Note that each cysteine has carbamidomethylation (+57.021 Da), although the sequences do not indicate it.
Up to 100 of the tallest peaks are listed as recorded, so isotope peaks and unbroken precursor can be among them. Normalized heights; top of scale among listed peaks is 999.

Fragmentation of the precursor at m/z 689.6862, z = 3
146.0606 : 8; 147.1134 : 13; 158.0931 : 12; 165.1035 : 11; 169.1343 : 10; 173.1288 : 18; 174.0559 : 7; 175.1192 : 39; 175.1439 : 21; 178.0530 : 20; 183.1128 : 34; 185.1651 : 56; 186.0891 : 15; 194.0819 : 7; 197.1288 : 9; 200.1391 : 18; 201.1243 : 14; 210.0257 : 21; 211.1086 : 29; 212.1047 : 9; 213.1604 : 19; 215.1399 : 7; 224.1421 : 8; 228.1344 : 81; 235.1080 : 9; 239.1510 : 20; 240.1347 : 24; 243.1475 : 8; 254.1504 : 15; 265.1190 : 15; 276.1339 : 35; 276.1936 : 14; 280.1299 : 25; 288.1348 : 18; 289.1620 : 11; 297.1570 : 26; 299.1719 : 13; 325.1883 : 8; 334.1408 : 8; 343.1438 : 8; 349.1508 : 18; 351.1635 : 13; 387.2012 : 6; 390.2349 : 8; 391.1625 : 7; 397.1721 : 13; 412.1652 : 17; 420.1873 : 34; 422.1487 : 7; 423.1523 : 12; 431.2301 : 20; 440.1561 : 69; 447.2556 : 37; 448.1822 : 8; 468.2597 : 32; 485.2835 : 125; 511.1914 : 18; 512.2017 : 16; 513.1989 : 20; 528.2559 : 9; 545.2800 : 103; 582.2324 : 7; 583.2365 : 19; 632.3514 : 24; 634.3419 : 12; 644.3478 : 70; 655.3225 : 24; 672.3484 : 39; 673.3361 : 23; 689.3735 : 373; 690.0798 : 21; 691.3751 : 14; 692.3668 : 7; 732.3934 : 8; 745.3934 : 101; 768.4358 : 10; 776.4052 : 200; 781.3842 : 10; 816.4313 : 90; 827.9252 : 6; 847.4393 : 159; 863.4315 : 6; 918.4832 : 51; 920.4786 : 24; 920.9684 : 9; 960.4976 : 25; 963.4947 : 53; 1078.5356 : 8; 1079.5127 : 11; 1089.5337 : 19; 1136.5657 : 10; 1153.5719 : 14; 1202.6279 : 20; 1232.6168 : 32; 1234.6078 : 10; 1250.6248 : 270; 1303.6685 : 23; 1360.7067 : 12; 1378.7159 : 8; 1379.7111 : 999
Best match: IVEYMQTLELDDENKVK
Confidence: fairly high, 90%
Other contenders: nothing close
Mods: none; Formula: C90H147N21O32S; Intensity explained: 7%; Backbone bonds with an ion: 8 of 16; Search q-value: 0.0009; Protein: Glutamate 5-kinase (PRO1, P32264); Location: 253-269; Measured neutral mass: 2066.037 Da; Residues whose order the peaks leave open: I1-V2, Y4-Q6, L10-D11, D12-V16
Labelled peaks: 147.1134 (y1), 732.3934 (y6), 960.4976 (y8), 1089.5337 (y9), 545.2800 (y9^2+), 1202.6279 (y10), 1303.6685 (y11), 863.4315 (y14^2+), 213.1604 (b2), 185.1651 (a2)

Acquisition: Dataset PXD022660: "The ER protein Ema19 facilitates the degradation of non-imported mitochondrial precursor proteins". Species listed for the study: Chlamydomonas reinhardtii and Saccharomyces cerevisiae. The digesting enzyme was trypsin. The instrument was Q Exactive HF. Fragments with a clear isotope pattern were recalculated as singly charged ions.